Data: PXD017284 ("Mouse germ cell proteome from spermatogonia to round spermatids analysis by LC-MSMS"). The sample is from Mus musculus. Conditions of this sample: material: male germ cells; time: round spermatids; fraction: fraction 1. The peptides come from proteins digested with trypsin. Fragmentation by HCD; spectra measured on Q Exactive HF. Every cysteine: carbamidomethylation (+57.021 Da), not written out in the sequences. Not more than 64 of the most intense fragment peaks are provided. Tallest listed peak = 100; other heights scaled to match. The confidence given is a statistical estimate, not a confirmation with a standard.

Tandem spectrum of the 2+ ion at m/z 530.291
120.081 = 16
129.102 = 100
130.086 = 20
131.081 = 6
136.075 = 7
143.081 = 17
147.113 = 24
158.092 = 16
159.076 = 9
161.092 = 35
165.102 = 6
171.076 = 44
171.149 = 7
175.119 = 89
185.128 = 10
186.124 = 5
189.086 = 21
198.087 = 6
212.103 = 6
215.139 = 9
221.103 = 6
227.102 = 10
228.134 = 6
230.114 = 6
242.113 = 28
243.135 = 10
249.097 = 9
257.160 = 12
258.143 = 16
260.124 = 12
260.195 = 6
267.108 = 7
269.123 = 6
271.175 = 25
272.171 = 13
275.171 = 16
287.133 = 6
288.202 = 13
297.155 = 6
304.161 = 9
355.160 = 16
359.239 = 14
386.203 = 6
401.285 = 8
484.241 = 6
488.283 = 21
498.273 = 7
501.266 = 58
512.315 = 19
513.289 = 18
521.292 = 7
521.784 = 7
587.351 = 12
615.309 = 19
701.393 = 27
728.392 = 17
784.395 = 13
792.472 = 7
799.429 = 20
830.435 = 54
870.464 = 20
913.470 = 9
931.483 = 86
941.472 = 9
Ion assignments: 158.092 y1-NH3; 175.119 y1; 271.175 y2-NH3; 288.202 y2; 359.239 y3; 488.283 y4; 521.292 prec-H2O++; 521.784 prec-NH3++; 587.351 y5; 701.393 y6; 830.435 y7; 913.470 y8-H2O; 931.483 y8
Sequence: KTENVEALR (0.99)
Elemental formula: C44H78N14O16; Calculated mass: 1058.5720 Da; Backbone bonds with an ion: 8 of 8; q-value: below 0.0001; Protein: Cholesterol transporter ABCA5 (Abca5, Q8K448); Species: Mus musculus
Probable co-eluting peptide: TSAALNPEQK (2+, m/z 529.78): 147.113 y1; 189.086 b2; 260.124 b3; 275.171 y2; 501.266 y4; 615.309 y5; 728.392 y6; 799.429 y7; 870.464 y8